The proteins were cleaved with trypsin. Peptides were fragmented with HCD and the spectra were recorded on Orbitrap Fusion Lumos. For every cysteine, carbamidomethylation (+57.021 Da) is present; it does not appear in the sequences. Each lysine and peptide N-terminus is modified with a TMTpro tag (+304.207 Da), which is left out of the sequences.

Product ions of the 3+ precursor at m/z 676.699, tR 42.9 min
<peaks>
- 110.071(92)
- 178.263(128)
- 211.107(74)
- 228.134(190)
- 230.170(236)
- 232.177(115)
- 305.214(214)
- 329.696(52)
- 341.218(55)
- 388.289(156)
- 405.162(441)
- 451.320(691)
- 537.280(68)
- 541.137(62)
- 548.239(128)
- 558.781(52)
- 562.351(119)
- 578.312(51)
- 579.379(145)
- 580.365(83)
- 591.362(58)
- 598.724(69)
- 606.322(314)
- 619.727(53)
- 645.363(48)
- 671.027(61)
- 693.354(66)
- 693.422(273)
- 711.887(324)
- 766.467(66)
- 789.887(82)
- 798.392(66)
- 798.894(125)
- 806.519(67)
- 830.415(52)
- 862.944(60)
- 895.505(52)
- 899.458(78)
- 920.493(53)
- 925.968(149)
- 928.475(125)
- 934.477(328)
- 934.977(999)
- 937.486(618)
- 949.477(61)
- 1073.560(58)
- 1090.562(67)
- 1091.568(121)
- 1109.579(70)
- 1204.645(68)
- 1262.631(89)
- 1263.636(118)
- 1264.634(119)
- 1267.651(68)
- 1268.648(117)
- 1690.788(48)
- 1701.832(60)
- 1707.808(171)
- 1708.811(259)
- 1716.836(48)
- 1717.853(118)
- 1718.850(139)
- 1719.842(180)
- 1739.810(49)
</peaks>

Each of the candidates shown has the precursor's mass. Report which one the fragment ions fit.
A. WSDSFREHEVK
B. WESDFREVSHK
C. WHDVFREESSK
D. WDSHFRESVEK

The answer is D.

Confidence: 0.99
Marked peaks: 451.320 -> y1, 711.887 -> y9²⁺, 606.322 -> b2, 305.214 -> tag ion, 562.351 -> y2-H2O, 1264.634 -> b7 M+2, 1263.636 -> b7 M+1, 110.071 -> immonium H, 1262.631 -> b7, 580.365 -> y2, 693.354 -> b3, 766.467 -> y4, 671.027 -> prec-NH3³⁺, 895.505 -> y5, 558.781 -> b6-NH3²⁺, 830.415 -> b4